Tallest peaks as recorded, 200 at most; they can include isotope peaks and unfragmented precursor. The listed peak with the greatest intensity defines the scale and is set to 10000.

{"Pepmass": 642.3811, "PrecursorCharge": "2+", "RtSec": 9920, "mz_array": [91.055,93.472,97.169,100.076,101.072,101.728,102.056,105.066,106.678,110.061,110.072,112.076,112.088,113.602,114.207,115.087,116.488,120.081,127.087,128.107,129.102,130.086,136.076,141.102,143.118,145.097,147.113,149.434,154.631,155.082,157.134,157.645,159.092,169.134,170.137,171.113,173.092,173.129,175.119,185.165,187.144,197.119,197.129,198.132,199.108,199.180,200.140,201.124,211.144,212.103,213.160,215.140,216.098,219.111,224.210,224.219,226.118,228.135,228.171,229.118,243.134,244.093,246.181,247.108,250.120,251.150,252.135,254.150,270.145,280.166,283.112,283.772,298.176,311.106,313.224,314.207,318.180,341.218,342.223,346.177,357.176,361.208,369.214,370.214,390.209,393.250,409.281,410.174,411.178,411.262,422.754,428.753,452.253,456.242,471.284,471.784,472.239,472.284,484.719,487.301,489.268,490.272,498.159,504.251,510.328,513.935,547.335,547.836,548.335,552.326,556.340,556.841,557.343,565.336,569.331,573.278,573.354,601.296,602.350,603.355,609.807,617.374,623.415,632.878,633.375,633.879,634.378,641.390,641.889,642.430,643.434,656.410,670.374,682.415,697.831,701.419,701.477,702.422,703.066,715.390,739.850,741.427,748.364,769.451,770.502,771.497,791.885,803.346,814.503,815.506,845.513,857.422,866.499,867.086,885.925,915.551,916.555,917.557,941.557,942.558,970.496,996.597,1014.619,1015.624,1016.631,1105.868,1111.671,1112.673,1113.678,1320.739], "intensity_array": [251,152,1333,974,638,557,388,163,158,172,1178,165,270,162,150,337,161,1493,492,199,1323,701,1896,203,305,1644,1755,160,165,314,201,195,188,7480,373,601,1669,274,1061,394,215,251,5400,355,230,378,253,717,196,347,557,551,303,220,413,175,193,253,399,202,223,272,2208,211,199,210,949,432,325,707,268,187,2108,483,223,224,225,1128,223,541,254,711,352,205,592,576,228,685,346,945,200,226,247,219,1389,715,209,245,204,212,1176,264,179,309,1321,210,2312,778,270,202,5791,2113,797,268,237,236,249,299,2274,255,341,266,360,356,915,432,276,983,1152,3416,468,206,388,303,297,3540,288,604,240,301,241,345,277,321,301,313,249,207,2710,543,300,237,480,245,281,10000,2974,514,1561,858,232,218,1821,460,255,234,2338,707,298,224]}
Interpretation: ATPVTLVLQDVK (prob. 0.99)
Modified residues: none | Elemental formula: C58H102N14O18 | Calculated mass: 1282.7497 Da | Error: -1.6 ppm | Intensity explained: 66% | Bonds covered: 10 of 11 | Order taken from the database: A1-T2
Fragment ions:
mz,ion
915.551,y8+
169.134,internal PV-CO
556.340,y10++
197.129,internal PV
701.419,y6+
916.555,y8+ isotope
814.503,y7+
1111.671,y10+
547.335,y10-H2O++
602.350,y5+
246.181,y2+
556.841,y10++ isotope
298.176,internal TPV
1014.619,y9+
147.113,y1+
173.092,b2+
145.097,a2+
129.102,y1-H2O+
510.328,internal PVTLV
489.268,y4+
341.218,a4+
252.135,b3-H2O+
411.262,internal PVTL
633.375,prec-H2O++
557.343,y10++ 2nd isotope
547.836,y10-H2O++ isotope
201.124,internal VT
361.208,y3+
280.166,internal TPV-H2O
1112.673,y10+ isotope
130.086,y1-NH3+
101.072,Q immonium
702.422,y6+ isotope
171.113,internal TP-CO
213.160,internal LV
215.140,internal TL
815.506,y7+ isotope
917.557,y8+ 2nd isotope
1015.624,y9+ isotope
633.879,prec-H2O++ isotope
228.171,y2-H2O+
185.165,internal LV-CO
170.137,internal PV-CO isotope
623.415,internal PVTLVL
198.132,internal PV isotope
369.214,b4+
270.145,b3+
155.082,b2-H2O+
216.098,internal QD-CO
682.415,b7+
1113.678,y10+ 2nd isotope
634.378,prec-H2O++ 2nd isotope
173.129,internal VT-CO
244.093,internal QD
548.335,y10-H2O++ 2nd isotope
565.336,b6-H2O+
490.272,y4+ isotope
1016.631,y9+ 2nd isotope
603.355,y5+ isotope
357.176,internal LQD
452.253,b5-H2O+
199.108,internal TP
314.207,internal VTL
342.223,a4+ isotope
456.242,internal VLQD
187.144,internal TL-CO
472.239,y4-NH3+

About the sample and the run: Organism(s): Drosophila melanogaster. Experimental condition: strain: S2R+; material: cells; genotype: control knockdown (lacZ dsRNA). The digest was prepared with trypsin. How were the spectra acquired? On Q Exactive Plus, using HCD.